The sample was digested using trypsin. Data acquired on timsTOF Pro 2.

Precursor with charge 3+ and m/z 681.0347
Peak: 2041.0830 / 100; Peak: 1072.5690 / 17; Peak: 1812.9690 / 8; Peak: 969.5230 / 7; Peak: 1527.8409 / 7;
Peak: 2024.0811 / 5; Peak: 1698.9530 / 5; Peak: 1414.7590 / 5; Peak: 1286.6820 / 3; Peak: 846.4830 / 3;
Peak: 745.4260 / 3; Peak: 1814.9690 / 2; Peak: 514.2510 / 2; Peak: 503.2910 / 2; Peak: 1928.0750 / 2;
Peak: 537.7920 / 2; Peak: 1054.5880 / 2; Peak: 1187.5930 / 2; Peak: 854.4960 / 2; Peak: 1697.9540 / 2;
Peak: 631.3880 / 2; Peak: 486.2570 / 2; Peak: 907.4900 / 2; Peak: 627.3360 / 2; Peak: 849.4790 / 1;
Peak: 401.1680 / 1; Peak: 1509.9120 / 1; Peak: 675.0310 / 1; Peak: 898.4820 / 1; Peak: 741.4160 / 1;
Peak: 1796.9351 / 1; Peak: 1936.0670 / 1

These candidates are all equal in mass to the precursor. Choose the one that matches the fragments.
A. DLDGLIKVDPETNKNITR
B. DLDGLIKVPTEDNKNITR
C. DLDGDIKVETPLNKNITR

(A)
b and y ion matches: 17 for A, 14 for B and 7 for C.

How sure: 99%
Fragment assignments:
y4 503.2910
y5 631.3880
y6 745.4260
y7 846.4830
y9 1072.5690
y10 1187.5930
y11 1286.6820
y12 1414.7590
y13 1527.8409
y15 1697.9540
y15 2+ 849.4790
y16 1812.9690
b4 401.1680
b5 514.2510
b6 627.3360
b8 854.4960
b9 969.5230
y16-NH3 2+ 898.4820
a5 486.2570
p-H2O 3+ 675.0310
p 2041.0830